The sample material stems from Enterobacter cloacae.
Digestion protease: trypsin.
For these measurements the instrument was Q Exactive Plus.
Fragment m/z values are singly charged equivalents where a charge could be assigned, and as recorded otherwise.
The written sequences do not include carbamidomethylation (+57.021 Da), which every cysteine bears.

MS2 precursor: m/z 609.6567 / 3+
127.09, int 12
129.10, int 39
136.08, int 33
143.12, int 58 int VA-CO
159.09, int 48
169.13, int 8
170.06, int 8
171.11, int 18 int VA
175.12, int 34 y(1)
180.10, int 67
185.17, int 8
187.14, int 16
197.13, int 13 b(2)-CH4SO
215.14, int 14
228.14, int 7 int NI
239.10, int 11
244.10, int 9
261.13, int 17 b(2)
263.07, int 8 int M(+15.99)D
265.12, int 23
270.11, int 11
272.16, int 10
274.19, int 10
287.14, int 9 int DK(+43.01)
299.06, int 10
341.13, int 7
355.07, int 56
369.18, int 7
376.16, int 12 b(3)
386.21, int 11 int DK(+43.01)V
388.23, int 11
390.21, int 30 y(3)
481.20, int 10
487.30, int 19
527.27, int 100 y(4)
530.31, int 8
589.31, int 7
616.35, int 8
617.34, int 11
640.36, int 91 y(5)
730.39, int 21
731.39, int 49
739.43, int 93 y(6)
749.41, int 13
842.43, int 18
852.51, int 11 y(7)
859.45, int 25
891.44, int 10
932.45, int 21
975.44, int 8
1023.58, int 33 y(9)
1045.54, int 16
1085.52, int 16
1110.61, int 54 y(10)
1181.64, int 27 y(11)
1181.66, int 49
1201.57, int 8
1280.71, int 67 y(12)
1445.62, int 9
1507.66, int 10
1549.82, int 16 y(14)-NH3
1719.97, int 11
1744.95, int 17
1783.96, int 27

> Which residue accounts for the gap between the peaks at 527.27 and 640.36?
The distance between the peaks is 113.09, which fits the residue mass of leucine or isoleucine (L/I), 113.08.

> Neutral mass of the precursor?
Mass (neutral) 1825.948 Da, computed as (m/z − 1.00728) × 3.

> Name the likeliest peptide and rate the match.
LM(+15.99)DK(+43.01)VASGNIVLHTNR [90%]

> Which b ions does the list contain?
b2 and b3.

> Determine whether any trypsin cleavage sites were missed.
Missed cleavages: none.

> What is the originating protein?
Thioredoxin reductase (trxB, A0A156SKF2), residues 200 to 215; the same sequence is also encoded elsewhere (other genes: 6).